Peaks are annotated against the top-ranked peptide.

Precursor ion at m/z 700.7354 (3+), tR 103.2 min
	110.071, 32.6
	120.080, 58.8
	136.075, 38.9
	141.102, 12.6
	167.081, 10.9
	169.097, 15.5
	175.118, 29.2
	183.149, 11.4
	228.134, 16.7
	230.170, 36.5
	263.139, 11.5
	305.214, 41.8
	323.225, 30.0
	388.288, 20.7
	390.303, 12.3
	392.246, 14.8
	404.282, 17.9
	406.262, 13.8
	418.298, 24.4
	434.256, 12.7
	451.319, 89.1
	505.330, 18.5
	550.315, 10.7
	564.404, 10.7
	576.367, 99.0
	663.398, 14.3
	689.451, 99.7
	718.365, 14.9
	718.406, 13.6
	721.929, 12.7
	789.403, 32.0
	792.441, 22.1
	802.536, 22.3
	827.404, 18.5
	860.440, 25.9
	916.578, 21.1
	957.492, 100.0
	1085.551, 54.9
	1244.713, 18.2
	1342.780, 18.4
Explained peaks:
175.118	y1
718.365	y7
789.403	y8
860.440	y9
957.492	y10
1085.551	y12
392.246	b1
505.330	b2
576.367	b3
689.451	b4
802.536	b5
916.578	b6
141.102	AP-28 internal
169.097	AP internal
228.134	LN internal
305.214	cleaved tag
Suggested sequence: [TMTpro]-SLAILNVGAPAAGMNAAVR (confidence 99%)
Modified residues: a TMTpro tag on the N-terminus
Mass error: -0.1 ppm
Bond coverage: 12 of 18
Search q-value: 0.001
Source protein: ATP-dependent 6-phosphofructokinase, liver type (Pfkl, P12382)
Position in protein: 401-419
Protein's organism: Mus musculus
Precursor neutral mass: 2099.184 Da
Order not fixed by the main ion series: G8-A9, G13-V18

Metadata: Material from Mus musculus was analysed. Conditions of this sample: material: chondrocytes; extract: total protein (unenriched); fraction: 07. Digestion of the proteins employed trypsin. Run on Orbitrap Fusion Lumos.